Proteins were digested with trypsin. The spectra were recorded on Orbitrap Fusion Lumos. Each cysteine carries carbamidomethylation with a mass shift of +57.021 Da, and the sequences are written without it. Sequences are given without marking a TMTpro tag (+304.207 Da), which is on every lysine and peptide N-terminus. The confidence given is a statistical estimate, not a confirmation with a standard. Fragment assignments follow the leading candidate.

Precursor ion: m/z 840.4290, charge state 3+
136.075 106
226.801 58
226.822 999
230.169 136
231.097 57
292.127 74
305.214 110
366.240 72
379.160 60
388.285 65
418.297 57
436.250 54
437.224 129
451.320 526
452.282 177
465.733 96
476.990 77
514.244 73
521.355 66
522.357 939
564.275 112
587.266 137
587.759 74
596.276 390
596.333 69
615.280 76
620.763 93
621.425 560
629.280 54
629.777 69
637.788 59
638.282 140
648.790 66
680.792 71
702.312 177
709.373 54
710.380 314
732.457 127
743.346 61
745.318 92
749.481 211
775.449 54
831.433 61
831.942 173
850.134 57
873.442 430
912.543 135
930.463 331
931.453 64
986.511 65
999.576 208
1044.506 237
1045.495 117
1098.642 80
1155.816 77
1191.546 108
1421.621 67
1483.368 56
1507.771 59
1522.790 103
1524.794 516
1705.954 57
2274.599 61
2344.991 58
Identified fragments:
* 451.320 = y1
* 522.357 = y2
* 621.425 = y3
* 749.481 = y4
* 912.543 = y5
* 999.576 = y6
* 1098.642 = y7
* 452.282 = b1
* 596.333 = b3
* 710.380 = b4
* 873.442 = b5
* 930.463 = b6
* 1044.506 = b7
* 1191.546 = b8
* 1421.621 = b10
* 732.457 = y4-NH3
* 231.097 = internal-TE
* 292.127 = internal-YQ
* 379.160 = internal-SYQ
* 136.075 = imm Y
* 305.214 = intact tag
Best hit: FSGNYGNM(+15.99)TEVSYQVAK
ID confidence: 0.99
Lower-ranked matches: none
PTMs: oxidation on M8
Elemental formula: C99[13C]14H173N23[15N]4O35S
Monoisotopic mass: 2518.2659 Da
Precursor error: -0.3 ppm
Bond coverage: 14 of 16
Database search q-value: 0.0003
Neutral mass: 2518.265 Da